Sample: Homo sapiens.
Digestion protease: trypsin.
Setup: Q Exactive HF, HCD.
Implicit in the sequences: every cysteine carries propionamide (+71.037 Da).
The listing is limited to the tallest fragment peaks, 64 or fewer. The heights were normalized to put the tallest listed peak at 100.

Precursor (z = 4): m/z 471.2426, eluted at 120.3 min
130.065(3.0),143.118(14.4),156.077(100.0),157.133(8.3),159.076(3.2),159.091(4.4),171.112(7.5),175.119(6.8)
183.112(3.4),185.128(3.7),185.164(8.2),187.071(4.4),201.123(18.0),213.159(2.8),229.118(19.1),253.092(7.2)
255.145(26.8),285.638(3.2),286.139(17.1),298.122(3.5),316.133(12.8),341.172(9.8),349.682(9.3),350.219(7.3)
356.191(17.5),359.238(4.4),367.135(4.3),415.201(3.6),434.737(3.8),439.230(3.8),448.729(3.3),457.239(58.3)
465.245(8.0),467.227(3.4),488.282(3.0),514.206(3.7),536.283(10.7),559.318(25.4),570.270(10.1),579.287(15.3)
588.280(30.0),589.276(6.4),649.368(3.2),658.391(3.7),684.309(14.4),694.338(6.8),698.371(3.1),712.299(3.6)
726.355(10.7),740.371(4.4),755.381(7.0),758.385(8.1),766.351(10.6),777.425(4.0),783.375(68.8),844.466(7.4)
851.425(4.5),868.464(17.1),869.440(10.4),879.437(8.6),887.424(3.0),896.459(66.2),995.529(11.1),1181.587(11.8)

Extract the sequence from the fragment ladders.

The precursor ion at m/z 471.2426 carries charge 4+, so its neutral mass is 1880.941 Da.

y ladder from the C-terminus, baseline water + proton = 19.018:
y1 156.077: +137.059 = H
y2 255.145: +99.068 = V
y3 356.191: +101.046 = T
y4 457.239: +101.048 = T
y5 588.280: +131.041 = M
y7 758.385: +170.105 = a gap that could be A + V, or G + L/I
y8 887.424: +129.039 = E
Gap between the last y ion and the whole peptide (MH+): 994.52 = an open gap

Beginning at a proton (1.007), read the b ions from the N-terminus:
b2 213.159: +212.152 = a gap that could be L/I + V
b3 350.219: +137.060 = H
b4 465.245: +115.026 = D
b5 579.287: +114.042 = N
b6 726.355: +147.068 = F
b7 783.375: +57.020 = G
b8 896.459: +113.084 = L/I
b9 995.529: +99.070 = V
b11 1181.587: +186.058 = a gap that could be A + D, or E + G

Between the cleavages of b 1181.587 and y 758.385, by the precursor mass: 57.02 = G
Between the cleavages of b 1181.587 and y 588.280, by the precursor mass: 113.09 = L/I

Combined: (212.152 Da)HDNFGLVEGLMTTVH. These steps give only the mass of each gap. L = Leu or Ile.

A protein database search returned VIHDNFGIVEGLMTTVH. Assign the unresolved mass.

VI accounts for the 212.152 gap (calc. 212.152).
Total: 1880.945 Da calculated, 1880.941 Da from the precursor.

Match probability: 0.99
Marked peaks: 156.077: y1 | 255.145: y2 | 356.191: y3 | 457.239: y4 | 588.280: y5 | 758.385: y7 | 887.424: y8 | 213.159: b2 | 350.219: b3 | 465.245: b4 | 579.287: b5 | 726.355: b6 | 783.375: b7 | 896.459: b8 | 448.729: b8^2 | 995.529: b9 | 1181.587: b11 | 439.230: y4-H2O | 570.270: y5-H2O | 285.638: y5-H2O^2 | 740.371: y7-H2O | 766.351: b7-NH3 | 879.437: b8-NH3 | 185.164: a2 | 755.381: a7 | 868.464: a8 | 143.118: int. GI-CO | 159.076: int. EG-CO | 171.112: int. GI | 183.112: int. TV-H2O | 187.071: int. EG | 201.123: int. TV | 229.118: int. VE | 253.092: int. HD | 286.139: int. VEG | 367.135: int. HDN | 514.206: int. HDNF